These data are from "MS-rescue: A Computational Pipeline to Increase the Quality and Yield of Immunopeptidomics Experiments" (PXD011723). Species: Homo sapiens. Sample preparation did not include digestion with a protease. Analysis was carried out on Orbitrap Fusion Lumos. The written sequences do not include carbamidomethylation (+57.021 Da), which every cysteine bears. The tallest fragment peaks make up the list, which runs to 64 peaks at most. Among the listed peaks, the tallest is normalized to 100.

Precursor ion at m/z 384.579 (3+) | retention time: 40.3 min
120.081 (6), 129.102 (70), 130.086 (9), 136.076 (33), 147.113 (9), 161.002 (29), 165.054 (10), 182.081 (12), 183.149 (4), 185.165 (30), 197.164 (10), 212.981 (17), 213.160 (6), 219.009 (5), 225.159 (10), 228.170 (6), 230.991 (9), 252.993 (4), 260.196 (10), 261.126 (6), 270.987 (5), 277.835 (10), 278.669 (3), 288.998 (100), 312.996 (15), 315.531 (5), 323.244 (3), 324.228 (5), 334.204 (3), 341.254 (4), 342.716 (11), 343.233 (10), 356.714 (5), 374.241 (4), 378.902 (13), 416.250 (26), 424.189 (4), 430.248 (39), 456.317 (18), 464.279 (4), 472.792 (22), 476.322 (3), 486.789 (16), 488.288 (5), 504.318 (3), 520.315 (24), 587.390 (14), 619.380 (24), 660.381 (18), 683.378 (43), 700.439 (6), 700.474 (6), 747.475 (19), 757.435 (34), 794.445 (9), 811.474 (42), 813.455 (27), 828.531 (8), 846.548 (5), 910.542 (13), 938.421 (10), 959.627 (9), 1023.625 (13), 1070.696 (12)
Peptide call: KLVKYLM[Oxidation]LK
Estimated probability: 0.50
Not ruled out: KLVKYLM[Oxidation]IK - 0.50
I/L variants: identical fragment masses.
Precursor neutral mass: 1150.715 Da
Annotated peaks (first sequence): y1-H2O+ 129.102, y5+ 683.378, y6+ 811.474, imm Y 136.076, y4+ 520.315, y5-CH4SO+ 619.380, y6-CH4SO+ 747.475, y4-CH4SO+ 456.317, y8+ 1023.625, p-NH3+++ 378.902, y7+ 910.542, y3-CH4SO+ 343.233, y2+ 260.196, b2-NH3+ 225.159, y1+ 147.113, y6-NH3+ 794.445, y1-NH3+ 130.086, y8-CH4SO+ 959.627, b7-CH4SO+ 828.531, y7-CH4SO+ 846.548, b3-NH3+ 324.228, int(YLM[Oxidation]) 424.189, b3+ 341.254, int(LVKY) 504.318, b3-H2O+ 323.244